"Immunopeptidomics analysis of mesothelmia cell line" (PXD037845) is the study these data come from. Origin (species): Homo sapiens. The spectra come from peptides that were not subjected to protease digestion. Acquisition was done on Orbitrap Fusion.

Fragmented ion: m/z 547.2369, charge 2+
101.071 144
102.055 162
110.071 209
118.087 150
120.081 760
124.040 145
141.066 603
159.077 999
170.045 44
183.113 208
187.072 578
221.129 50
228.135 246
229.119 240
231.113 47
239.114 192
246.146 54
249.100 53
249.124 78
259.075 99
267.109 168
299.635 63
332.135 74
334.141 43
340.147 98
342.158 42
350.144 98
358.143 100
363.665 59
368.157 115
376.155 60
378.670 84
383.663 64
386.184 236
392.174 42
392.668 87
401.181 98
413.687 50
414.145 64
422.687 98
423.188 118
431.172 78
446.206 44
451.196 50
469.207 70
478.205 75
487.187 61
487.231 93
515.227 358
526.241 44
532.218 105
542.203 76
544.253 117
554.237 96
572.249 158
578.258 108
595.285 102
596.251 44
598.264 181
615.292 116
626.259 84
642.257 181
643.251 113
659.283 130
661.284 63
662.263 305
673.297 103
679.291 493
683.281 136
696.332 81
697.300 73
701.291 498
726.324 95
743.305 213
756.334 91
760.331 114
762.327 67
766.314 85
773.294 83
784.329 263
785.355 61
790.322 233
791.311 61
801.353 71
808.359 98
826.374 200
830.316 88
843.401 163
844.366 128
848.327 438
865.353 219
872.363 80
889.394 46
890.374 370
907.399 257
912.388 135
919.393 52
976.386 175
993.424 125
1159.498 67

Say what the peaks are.
159.077 = a2, 120.081 = immonium F, 187.072 = b2, 701.291 = b6, 848.327 = b7, 890.374 = y7-NH3, 515.227 = int EFTH, 784.329 = b7-CH4SO, 907.399 = y7, 228.135 = y2-H2O, 229.119 = y2-NH3, 386.184 = int FTH, 743.305 = y6-NH3, 110.071 = immonium H, 642.257 = y5-NH3, 976.386 = b8, 843.401 = y7-CH4SO, 102.055 = immonium E, 572.249 = b5, 118.087 = y1, 101.071 = immonium Q, 683.281 = b6-H2O, 912.388 = b8-CH4SO, 659.283 = y5, 544.253 = a5, 368.157 = int THE, 760.331 = y6, 673.297 = a6, 595.285 = y5-CH4SO, 350.144 = int THE-H2O, 554.237 = b5-H2O, 830.316 = b7-H2O, 696.332 = y6-CH4SO, 542.203 = int HEM(+15.99)Q, 414.145 = int HEM(+15.99), 376.155 = y3-NH3, 246.146 = y2, 889.394 = y7-H2O, 334.141 = b3

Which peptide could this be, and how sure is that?
GEFTHEM(+15.99)QV (confidence 0.99)

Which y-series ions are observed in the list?
y1, y2, y5, y6 and y7.

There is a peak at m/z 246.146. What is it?
m/z 246.146 represents y2, namely the last 2 residues (QV), charge 1+.

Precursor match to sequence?
The deviation from the calculated m/z of 547.2346 is +4.2 ppm.

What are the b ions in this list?
b2, b3, b5, b6, b7 and b8.